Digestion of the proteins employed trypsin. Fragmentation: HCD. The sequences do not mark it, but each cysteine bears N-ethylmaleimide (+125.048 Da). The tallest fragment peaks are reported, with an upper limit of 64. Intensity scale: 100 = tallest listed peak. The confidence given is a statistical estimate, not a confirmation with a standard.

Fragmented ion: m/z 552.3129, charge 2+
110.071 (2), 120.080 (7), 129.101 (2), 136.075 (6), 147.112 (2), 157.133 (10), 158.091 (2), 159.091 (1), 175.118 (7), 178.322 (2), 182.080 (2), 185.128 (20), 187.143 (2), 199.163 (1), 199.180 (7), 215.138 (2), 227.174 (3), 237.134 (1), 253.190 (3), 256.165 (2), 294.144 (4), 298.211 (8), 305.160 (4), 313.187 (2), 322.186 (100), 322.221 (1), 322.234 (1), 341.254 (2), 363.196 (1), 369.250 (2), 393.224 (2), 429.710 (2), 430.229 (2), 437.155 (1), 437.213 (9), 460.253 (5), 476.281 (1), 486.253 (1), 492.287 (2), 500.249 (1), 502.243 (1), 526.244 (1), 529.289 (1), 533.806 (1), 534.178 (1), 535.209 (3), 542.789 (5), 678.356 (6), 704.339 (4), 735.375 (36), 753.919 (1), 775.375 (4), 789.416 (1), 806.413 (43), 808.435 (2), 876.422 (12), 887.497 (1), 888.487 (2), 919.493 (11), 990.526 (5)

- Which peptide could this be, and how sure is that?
  1. LAIAGGEVAFR (99%)

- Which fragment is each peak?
  175.118 → y1
322.186 → y2
393.224 → y3
492.287 → y4
678.356 → y6
735.375 → y7
806.413 → y8
919.493 → y9
460.253 → y9^2
990.526 → y10
185.128 → b2
298.211 → b3
369.250 → b4
158.091 → y1-NH3
305.160 → y2-NH3
157.133 → a2
341.254 → a4
256.165 → int AIA
313.187 → int AIAG
120.080 → Imm-F

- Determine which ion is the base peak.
  The signal at m/z 322.186 corresponds to y2, namely the last 2 residues (FR), charge 1+.

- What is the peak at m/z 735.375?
  It is y7 at m/z 735.375: the last 7 residues (GGEVAFR), charge 1+.

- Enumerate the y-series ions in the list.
  y1, y2, y3, y4, y6, y7, y8, y9 and y10.

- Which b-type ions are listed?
  b2, b3 and b4.